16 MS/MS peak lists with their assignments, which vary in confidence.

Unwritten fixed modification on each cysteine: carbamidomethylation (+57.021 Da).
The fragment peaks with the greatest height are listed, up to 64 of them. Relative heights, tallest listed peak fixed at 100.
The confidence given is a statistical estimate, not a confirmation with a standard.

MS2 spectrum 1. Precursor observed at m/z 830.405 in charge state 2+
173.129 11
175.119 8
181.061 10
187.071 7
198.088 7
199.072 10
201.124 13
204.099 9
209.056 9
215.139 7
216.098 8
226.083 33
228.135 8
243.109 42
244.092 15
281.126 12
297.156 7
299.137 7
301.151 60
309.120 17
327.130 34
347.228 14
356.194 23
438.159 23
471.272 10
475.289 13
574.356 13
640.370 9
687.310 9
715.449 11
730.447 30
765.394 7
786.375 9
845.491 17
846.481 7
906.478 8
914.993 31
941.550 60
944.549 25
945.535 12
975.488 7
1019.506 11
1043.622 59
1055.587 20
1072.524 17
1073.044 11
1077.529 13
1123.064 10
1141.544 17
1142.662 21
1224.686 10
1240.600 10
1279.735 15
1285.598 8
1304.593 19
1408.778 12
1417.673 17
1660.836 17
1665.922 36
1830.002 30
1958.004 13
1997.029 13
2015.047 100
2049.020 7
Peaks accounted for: 243.109: b2 | 226.083: b2-NH3 | 356.194: b3 | 1304.593: y11 | 1417.673: y12 | 1141.544: y10 | 1077.529: y10-CH4SO | 1240.600: y11-CH4SO | 765.394: y6
Candidates:
1. NQLYGDGFAM(+15.99)WLTK (fairly high)

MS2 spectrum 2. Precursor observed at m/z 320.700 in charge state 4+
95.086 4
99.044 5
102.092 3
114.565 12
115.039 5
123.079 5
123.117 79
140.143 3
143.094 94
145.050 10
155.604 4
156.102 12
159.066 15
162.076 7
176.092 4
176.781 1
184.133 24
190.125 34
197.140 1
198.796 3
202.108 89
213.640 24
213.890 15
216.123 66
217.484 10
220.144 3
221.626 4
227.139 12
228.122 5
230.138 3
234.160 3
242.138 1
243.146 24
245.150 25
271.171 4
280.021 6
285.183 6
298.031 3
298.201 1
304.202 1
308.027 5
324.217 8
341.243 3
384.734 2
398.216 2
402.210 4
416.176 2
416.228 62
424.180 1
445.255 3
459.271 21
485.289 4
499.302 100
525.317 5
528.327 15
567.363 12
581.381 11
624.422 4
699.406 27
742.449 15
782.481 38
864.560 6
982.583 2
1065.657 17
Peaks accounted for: 416.228: y4 | 699.406: y7 | 864.560: b9 | 398.216: y4-H2O
Candidates:
1. PALLSVLGLGSPR (low)

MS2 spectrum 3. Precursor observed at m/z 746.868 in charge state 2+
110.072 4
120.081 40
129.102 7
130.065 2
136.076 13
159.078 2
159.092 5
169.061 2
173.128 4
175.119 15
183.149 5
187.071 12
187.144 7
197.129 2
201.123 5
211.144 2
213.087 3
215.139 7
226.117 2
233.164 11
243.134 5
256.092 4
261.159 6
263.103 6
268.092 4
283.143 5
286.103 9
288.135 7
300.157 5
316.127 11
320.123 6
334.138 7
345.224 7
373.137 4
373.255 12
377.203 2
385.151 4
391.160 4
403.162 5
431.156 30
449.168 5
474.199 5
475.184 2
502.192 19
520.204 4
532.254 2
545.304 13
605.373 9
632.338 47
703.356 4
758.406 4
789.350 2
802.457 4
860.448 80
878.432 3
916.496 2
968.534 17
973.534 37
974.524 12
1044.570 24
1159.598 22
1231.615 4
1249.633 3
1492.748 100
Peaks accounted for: 860.448: y8 | 632.338: y6 | 120.081: Imm-F | 973.534: y9 | 431.156: b4-H2O | 1044.570: y10 | 1159.598: y11 | 502.192: b5-H2O | 175.119: y1 | 545.304: y5 | 187.071: b2 | 373.255: y3 | 316.127: b3-H2O | 334.138: b3 | 263.103: int FD | 320.123: int GFD | 449.168: b4 | 300.157: int DAL | 201.123: int IS | 391.160: int GFDA | 520.204: b5 | 173.128: int IS-CO | 159.078: a2 | 169.061: b2-H2O
Candidates:
1. EGFDALDISGDVVR (high)

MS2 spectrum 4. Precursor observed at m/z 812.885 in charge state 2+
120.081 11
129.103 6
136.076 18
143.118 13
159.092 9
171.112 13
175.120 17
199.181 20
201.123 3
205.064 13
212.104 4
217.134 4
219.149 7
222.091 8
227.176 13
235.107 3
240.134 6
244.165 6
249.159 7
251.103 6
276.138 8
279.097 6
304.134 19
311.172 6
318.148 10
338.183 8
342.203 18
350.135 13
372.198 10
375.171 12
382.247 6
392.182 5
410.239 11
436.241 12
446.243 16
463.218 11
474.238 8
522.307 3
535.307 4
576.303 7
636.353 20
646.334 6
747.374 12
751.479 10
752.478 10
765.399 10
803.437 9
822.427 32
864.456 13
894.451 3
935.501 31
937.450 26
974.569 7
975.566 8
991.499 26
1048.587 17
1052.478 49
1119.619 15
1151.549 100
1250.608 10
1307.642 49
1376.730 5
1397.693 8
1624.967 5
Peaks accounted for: 1151.549: y9 | 1052.478: y8 | 1307.642: y11 | 822.427: y6 | 937.450: y7 | 636.353: y5 | 304.134: int M(+15.99)GV | 136.076: Imm-Y | 175.120: y1 | 446.243: a5 | 205.064: int M(+15.99)G | 143.118: a2 | 171.112: b2 | 375.171: b4 | 410.239: b5-CH4SO | 1250.608: y10 | 318.148: b3 | 159.092: Imm-W | 474.238: b5 | 338.183: y2 | 311.172: b4-CH4SO | 522.307: y4
Candidates:
1. GLM(+15.99)GVVDDWNALYR (fairly high)

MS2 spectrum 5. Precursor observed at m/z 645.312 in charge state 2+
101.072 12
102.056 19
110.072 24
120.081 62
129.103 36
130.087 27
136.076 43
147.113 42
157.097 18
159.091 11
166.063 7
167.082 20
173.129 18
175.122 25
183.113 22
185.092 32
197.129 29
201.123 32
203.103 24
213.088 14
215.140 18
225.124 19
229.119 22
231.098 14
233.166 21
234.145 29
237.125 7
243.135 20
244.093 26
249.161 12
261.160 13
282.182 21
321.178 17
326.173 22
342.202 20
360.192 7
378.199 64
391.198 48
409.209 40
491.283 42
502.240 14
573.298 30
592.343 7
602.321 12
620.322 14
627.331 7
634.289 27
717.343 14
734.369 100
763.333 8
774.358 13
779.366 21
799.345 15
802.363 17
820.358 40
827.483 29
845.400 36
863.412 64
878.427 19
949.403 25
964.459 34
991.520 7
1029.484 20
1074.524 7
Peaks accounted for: 734.369: y7 | 378.199: y4 | 863.412: y8 | 491.283: y5 | 147.113: y1 | 409.209: b4-H2O | 845.400: y8-H2O | 129.103: y1-H2O | 964.459: y9 | 197.129: a2 | 234.145: y2 | 130.087: y1-NH3 | 326.173: b3 | 225.124: b2 | 102.056: Imm-E | 321.178: y3 | 799.345: b7 | 717.343: y7-NH3 | 620.322: y6 | 101.072: Imm-Q | 602.321: y6-H2O | 360.192: y4-H2O
Candidates:
1. (-17.03)-QLTTENELGSSK (high)

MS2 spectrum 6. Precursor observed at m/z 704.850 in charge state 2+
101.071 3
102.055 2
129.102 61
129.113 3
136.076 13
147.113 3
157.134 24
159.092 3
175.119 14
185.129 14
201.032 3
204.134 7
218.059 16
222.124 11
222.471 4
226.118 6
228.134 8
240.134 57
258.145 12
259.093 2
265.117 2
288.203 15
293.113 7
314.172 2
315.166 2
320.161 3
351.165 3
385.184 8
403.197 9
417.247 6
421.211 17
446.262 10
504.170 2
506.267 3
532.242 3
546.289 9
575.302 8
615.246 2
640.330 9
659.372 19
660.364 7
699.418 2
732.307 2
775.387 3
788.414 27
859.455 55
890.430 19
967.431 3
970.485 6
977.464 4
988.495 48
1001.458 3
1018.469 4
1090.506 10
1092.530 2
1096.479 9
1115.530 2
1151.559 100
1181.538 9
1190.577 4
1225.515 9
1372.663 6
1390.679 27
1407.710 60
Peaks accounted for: 1151.559: y9 | 240.134: b2-H2O | 859.455: y7 | 988.495: y8 | 788.414: y6 | 659.372: y5 | 421.211: b3 | 288.203: y2 | 175.119: y1 | 136.076: Imm-Y | 258.145: b2 | 403.197: b3-H2O | 546.289: y4 | 640.330: y10 2+ | 293.113: int YE | 970.485: y8-H2O | 417.247: y3 | 129.113: Imm-R | 532.242: b4-H2O | 259.093: int EE | 314.172: int AEL | 265.117: int YE-CO | 102.055: a1
Candidates:
1. EKYEAELEEIR (high)

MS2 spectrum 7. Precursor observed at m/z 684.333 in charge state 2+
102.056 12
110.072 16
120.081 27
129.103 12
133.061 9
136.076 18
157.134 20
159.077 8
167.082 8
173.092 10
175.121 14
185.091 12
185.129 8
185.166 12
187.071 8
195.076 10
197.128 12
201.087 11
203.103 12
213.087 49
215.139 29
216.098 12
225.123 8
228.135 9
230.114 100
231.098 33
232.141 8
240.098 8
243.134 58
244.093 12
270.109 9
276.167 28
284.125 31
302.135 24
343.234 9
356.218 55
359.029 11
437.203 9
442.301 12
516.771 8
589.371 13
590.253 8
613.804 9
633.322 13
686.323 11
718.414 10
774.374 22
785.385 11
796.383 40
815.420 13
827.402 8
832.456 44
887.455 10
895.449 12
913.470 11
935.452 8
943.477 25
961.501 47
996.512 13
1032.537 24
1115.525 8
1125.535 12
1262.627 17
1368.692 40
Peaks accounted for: 243.134: b2 | 796.383: y6 | 215.139: a2 | 276.167: y2 | 136.076: Imm-Y | 175.121: y1 | 633.322: y5 | 996.512: y8 | 1125.535: y9 | 895.449: y7 | 102.056: a1 | 225.123: b2-H2O
Candidates:
1. ELETVYLEDTR (fairly high)

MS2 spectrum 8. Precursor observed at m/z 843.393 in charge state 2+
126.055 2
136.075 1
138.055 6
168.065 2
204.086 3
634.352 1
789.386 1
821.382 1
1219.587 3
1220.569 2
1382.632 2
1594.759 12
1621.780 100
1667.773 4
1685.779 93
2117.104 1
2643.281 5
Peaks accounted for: 1685.779: precursor | 1219.587: y11 | 1382.632: y12 | 634.352: y6 | 136.075: Imm-Y
Candidates:
1. M(+15.99)RYPETEETLTSGR (low)

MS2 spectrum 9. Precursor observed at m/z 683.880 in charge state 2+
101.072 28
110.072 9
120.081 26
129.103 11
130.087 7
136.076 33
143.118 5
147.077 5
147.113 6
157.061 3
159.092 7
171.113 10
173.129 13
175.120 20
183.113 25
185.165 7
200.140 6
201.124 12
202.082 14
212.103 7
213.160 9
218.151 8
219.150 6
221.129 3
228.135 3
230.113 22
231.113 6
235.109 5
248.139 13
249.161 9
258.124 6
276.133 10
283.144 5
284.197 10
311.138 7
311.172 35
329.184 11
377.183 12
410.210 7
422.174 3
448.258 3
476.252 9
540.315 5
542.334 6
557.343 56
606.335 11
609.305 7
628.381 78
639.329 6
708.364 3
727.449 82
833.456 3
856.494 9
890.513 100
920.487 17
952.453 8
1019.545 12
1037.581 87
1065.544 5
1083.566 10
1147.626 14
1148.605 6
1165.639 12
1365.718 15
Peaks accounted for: 136.076: Imm-Y | 920.487: y9 | 201.124: y2-NH3 | 606.335: y6 | 129.103: y1-H2O | 284.197: b3 | 171.113: b2 | 856.494: y9-CH4SO | 218.151: y2 | 130.087: y1-NH3 | 147.113: y1 | 200.140: y2-H2O | 542.334: y6-CH4SO | 1065.544: y10-H2O | 143.118: a2 | 833.456: y8
Candidates:
1. IGLYSNLGM(+15.99)AIAK (fairly high)
Apparently also in the isolation window: VTQFYVAPTALR/2 at m/z 683.38, with 175.120: y1 | 329.184: b3 | 476.252: b4 | 557.343: y5 | 628.381: y6 | 727.449: y7 | 890.513: y8 | 1037.581: y9 | 1165.639: y10

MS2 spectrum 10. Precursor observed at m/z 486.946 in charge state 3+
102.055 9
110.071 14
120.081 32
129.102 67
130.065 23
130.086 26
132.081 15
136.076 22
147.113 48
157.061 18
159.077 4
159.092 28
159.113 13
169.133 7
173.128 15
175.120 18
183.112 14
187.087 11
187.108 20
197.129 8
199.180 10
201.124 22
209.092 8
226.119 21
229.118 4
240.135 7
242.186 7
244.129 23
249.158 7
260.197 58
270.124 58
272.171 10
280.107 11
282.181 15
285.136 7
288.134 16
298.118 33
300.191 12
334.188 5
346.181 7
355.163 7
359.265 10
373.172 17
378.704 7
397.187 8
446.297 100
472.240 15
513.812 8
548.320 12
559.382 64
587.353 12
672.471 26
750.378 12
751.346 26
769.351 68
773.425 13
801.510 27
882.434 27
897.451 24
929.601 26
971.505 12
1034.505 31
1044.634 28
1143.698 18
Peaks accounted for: 446.297: y4 | 769.351: b6-H2O | 129.102: y1-H2O | 559.382: y5 | 260.197: y2 | 147.113: y1 | 298.118: b2-H2O | 159.092: Imm-W | 1044.634: y9 | 882.434: b7-H2O | 801.510: y7 | 130.086: y1-NH3 | 672.471: y6 | 929.601: y8 | 244.129: int DK | 201.124: int IS | 187.108: int SV | 1143.698: y10 | 373.172: int DKE | 288.134: a2 | 173.128: int IS-CO | 282.181: int ISV-H2O | 472.240: int VDKE | 183.112: int IS-H2O | 159.113: int SV-CO | 300.191: int ISV | 359.265: y3 | 102.055: a1 | 513.812: y9-H2O 2+ | 397.187: b3-H2O | 242.186: y2-H2O | 355.163: int DKE-H2O
Candidates:
1. EWVDKEIISVIK (high)

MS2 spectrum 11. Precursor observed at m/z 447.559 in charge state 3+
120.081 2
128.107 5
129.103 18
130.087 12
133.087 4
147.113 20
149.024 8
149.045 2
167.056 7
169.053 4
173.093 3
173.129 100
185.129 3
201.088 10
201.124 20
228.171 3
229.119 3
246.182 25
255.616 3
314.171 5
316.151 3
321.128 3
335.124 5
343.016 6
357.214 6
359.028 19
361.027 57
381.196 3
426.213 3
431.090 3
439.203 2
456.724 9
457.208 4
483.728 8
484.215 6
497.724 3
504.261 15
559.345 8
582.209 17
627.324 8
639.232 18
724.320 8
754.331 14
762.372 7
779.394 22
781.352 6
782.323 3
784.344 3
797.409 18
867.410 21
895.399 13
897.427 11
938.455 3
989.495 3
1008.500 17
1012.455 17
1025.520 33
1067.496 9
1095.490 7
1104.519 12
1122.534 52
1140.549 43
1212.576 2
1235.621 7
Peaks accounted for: 483.728: y8 2+ | 724.320: b6 | 1095.490: y9-H2O | 426.213: y7 2+ | 228.171: b2 | 1212.576: y10 | 120.081: Imm-F
Candidates:
1. KVM(+15.99)DFSALEER (low)

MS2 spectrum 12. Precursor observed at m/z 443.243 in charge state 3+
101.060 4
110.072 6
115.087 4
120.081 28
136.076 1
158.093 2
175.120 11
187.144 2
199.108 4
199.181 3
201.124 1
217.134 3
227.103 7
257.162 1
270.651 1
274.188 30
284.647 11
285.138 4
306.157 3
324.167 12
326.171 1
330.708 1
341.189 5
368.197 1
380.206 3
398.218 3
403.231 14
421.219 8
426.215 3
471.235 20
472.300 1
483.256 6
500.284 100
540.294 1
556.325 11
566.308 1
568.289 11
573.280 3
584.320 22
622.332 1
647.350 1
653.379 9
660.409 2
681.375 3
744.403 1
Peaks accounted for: 500.284: y4 | 274.188: y2 | 120.081: Imm-F | 584.320: b5 | 471.235: b4 | 403.231: y3 | 324.167: b3 | 556.325: a5 | 175.120: y1 | 653.379: a6 | 227.103: int PE | 483.256: y4-NH3 | 110.072: Imm-H | 341.189: b6 2+ | 199.108: int PE-CO | 398.218: int HFL | 306.157: b3-H2O | 681.375: b6 | 158.093: y1-NH3 | 647.350: y5 | 257.162: y2-NH3 | 326.171: int PEV | 566.308: b5-H2O | 744.403: y6
Candidates:
1. SVHFLPFPEVR (high)

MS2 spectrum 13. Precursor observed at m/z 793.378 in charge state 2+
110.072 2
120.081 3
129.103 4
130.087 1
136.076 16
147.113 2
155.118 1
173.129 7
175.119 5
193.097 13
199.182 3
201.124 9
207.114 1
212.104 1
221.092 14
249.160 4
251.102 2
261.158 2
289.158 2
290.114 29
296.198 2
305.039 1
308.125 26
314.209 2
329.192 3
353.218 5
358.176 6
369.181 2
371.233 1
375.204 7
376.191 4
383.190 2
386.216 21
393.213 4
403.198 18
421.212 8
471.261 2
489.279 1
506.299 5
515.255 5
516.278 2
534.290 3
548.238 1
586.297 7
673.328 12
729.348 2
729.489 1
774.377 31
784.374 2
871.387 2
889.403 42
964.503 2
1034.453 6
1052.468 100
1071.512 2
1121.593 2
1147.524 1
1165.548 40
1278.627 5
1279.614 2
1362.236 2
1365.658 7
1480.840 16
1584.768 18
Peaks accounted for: 1052.468: y10 | 889.403: y9 | 1165.548: y11 | 774.377: y8 | 290.114: b3-H2O | 308.125: b3 | 386.216: y4 | 403.198: b4-H2O | 136.076: Imm-Y | 221.092: b2 | 193.097: a2 | 673.328: y7 | 201.124: int SL | 421.212: b4 | 173.129: int SL-CO | 586.297: y6 | 1365.658: y13 | 1034.453: y10-H2O | 175.119: y1 | 506.299: a5 | 1278.627: y12 | 515.255: y5 | 393.213: a4 | 329.192: y3 | 534.290: b5 | 871.387: y9-H2O | 314.209: int SLL | 784.374: precursor-H2O 2+ | 296.198: int SLL-H2O | 251.102: int YS | 1071.512: b10 | 516.278: b5-H2O | 1147.524: y11-H2O | 212.104: int GPG
Candidates:
1. GYSLLYDTSAEGPGR (high)

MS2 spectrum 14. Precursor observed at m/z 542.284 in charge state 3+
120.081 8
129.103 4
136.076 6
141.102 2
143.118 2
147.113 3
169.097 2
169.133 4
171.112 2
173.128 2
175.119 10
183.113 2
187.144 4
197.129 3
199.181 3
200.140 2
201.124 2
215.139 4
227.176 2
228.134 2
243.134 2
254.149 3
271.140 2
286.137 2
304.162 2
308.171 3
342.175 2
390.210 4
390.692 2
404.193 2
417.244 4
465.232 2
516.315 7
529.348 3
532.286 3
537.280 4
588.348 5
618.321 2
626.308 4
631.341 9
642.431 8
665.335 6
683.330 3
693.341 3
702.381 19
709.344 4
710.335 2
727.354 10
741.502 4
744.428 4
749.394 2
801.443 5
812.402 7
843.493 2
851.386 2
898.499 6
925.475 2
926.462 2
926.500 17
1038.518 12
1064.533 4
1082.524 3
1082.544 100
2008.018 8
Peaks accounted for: 702.381: y6 | 175.119: y1 | 727.354: b7 | 631.341: y5 | 120.081: Imm-F | 516.315: y4 | 898.499: y8 | 801.443: y7 | 626.308: b6 | 417.244: y3 | 709.344: b7-H2O | 308.171: b3 | 143.118: a2 | 171.112: b2 | 404.193: b8-NH3 2+ | 304.162: y2 | 286.137: int VAD
Candidates:
1. VAHFGNTPVADVIER (high)

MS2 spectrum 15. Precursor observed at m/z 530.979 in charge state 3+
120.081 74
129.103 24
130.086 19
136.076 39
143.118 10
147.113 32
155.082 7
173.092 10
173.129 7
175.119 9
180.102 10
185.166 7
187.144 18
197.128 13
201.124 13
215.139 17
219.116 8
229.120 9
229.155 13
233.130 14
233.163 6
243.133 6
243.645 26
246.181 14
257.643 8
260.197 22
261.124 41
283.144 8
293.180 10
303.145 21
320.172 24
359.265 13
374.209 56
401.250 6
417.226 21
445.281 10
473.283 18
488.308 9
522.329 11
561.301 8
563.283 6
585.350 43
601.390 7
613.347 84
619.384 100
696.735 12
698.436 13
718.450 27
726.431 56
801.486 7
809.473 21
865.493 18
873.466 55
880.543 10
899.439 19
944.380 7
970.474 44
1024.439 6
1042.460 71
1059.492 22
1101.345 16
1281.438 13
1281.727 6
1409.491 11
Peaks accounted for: 619.384: y5 | 613.347: b5 | 726.431: b6 | 374.209: int PYL | 873.466: b7 | 585.350: a5 | 261.124: int PY | 136.076: Imm-Y | 147.113: y1 | 718.450: y6 | 129.103: y1-H2O | 320.172: b2 | 809.473: b7-CH4SO | 417.226: b3 | 303.145: b2-NH3 | 130.086: y1-NH3 | 865.493: y7 | 246.181: y2 | 233.130: int PY-CO | 197.128: int PV | 229.155: y2-NH3 | 359.265: y3 | 698.436: a6 | 522.329: y4 | 257.643: b4 2+ | 801.486: y7-CH4SO
Candidates:
1. YRPPVLM(+15.99)VPYLVK (fairly high)

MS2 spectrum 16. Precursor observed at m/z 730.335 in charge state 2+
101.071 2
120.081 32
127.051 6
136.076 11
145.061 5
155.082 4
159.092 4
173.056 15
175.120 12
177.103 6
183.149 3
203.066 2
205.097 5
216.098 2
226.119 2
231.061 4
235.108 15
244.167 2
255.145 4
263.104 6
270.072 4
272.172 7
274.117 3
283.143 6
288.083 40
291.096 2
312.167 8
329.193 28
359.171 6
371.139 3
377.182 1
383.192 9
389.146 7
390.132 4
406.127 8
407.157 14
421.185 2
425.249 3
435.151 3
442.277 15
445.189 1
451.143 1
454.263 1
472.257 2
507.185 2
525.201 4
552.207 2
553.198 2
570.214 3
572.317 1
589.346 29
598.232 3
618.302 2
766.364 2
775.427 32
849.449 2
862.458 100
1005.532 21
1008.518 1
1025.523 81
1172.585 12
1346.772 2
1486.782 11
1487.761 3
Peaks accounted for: 862.458: y7 | 1025.523: y8 | 288.083: b3 | 120.081: Imm-F | 775.427: y6 | 589.346: y5 | 329.193: y3 | 173.056: b2 | 442.277: y4 | 235.108: int DF-CO | 407.157: a4 | 175.120: y1 | 1172.585: y9 | 136.076: Imm-Y | 312.167: y3-NH3 | 272.172: y2 | 263.104: int DF | 145.061: a2 | 255.145: y2-NH3 | 159.092: Imm-W | 270.072: b3-H2O | 155.082: int GP | 231.061: int DD | 435.151: b4 | 274.117: int SW | 425.249: y4-NH3 | 203.066: int DD-CO | 421.185: int SWF | 572.317: y5-NH3
Candidates:
1. GDDFYSWFLGPR (high)

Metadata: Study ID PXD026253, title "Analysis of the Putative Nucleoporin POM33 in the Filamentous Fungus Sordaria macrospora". The analysed material came from Sordaria macrospora. The proteins underwent trypsin digestion. Recorded on Q Exactive HF. Fragment peaks have been charge-reduced to 1+ wherever their charge could be determined.